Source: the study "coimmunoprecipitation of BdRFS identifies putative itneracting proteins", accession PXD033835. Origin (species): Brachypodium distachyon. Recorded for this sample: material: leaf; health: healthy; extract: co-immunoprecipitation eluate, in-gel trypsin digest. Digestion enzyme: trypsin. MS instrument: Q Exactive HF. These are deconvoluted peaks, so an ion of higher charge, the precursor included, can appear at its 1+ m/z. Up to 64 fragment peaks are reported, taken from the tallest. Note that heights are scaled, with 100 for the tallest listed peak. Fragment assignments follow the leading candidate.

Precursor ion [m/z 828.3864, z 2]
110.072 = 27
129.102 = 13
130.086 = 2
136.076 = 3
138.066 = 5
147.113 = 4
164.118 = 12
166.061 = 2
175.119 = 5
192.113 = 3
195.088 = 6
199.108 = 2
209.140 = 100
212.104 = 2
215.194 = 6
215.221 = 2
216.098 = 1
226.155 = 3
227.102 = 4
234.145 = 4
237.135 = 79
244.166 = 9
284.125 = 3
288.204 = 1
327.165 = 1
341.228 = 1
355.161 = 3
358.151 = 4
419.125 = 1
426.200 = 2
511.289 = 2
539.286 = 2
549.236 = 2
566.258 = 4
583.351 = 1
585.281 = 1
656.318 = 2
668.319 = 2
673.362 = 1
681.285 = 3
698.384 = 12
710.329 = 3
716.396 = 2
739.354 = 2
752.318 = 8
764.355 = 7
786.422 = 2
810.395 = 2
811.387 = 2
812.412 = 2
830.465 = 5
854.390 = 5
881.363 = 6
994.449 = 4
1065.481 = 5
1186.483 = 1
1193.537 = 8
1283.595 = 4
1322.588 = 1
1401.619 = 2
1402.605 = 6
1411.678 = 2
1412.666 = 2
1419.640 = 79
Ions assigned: y1+ = 147.113 | y2+ = 234.145 | y4+ = 566.258 | y5+ = 681.285 | y6+ = 752.318 | y7+ = 881.363 | y8+ = 994.449 | y9+ = 1065.481 | y11+ = 1193.537 | y12+ = 1322.588 | y13+ = 1419.640 | y13++ = 710.329 | b2+ = 237.135 | y1-H2O+ = 129.102 | y1-NH3+ = 130.086 | y4-NH3+ = 549.236 | y13-H2O+ = 1401.619 | y13-NH3+ = 1402.605 | a2+ = 209.140 | int PE-CO = 199.108 | int PE = 227.102 | int PEG = 284.125 | int PEGA = 355.161 | int PEGAA = 426.200 | int PEGAAL = 539.286 | imm H = 110.072
Likeliest peptide: HVPEGAALEADW[Dioxidation]NSK
Posterior probability: 90%
Mods: dioxidation on W12 | Chemical formula: C71H106N20O26 | Theoretical neutral mass: 1654.7587 Da | Error: -0.3 ppm | Share of listed intensity explained: 75% | From protein: transketolase (LOC100837200, I1H1V5) | Measured neutral mass: 1654.758 Da | Order not fixed by the main ion series: H1-V2, G5-A6, W12-N13